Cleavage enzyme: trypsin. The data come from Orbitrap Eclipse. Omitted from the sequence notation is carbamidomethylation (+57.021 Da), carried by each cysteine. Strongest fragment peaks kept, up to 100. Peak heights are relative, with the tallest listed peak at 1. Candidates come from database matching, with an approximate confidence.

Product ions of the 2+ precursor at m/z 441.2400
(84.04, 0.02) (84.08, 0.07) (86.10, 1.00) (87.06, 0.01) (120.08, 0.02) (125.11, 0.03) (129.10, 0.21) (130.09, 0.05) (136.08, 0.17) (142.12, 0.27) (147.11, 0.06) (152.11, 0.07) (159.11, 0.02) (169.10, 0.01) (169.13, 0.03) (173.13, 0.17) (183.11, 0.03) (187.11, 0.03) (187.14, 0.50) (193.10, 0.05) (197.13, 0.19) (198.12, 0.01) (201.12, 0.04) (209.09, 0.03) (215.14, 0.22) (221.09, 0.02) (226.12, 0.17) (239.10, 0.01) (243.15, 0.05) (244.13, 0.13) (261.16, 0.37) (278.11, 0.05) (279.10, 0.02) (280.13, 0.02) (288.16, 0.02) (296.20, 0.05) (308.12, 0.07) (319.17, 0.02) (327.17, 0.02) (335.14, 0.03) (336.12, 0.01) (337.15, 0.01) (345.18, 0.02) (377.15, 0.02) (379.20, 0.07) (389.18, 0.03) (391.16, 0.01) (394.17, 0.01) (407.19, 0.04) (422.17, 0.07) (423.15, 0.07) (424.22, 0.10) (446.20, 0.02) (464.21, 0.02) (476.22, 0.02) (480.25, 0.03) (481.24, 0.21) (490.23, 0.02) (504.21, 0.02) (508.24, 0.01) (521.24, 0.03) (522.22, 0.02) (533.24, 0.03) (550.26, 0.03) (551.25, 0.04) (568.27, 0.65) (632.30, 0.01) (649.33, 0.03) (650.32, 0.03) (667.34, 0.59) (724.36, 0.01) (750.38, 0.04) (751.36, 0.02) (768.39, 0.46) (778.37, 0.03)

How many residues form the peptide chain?
Residues: 8.

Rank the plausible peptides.
ITVSGYNK
Conf.: secure, 99%

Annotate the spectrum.
imm. L/I (86.10) | y5 (568.27) | y6 (667.34) | a2 (187.14) | y7 (768.39) | y2 (261.16) | b2 (215.14) | y1-H2O (129.10) | y4 (481.24) | b2-H2O (197.13) | imm. Y (136.08) | internal TV-CO (173.13) | y2-NH3 (244.13) | y3 (424.22) | internal SGYN (422.17) | internal SGY (308.12) | imm. K-NH3 (84.08) | y1 (147.11) | internal YN (278.11) | y1-NH3 (130.09) | b3-H2O (296.20) | internal GY-CO (193.10) | y2-H2O (243.15) | y3-NH3 (407.19) | y5-NH3 (551.25) | internal TV (201.12) | y7-H2O (750.38) | y5-H2O (550.26) | y6-H2O (649.33) | internal VS (187.11) | y6-NH3 (650.32) | internal GYN (335.14) | internal TV-H2O (183.11) | internal VS-CO (159.11) | y4-NH3 (464.21) | y7-NH3 (751.36) | internal TVSG (345.18) | internal GY (221.09) | internal TVS (288.16) | imm. N (87.06) | internal VS-H2O (169.10)

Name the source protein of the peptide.
Large ribosomal subunit protein uL6c (KIW84_012907, A0A9D5GXB0, Pisum sativum), residues 198 to 205.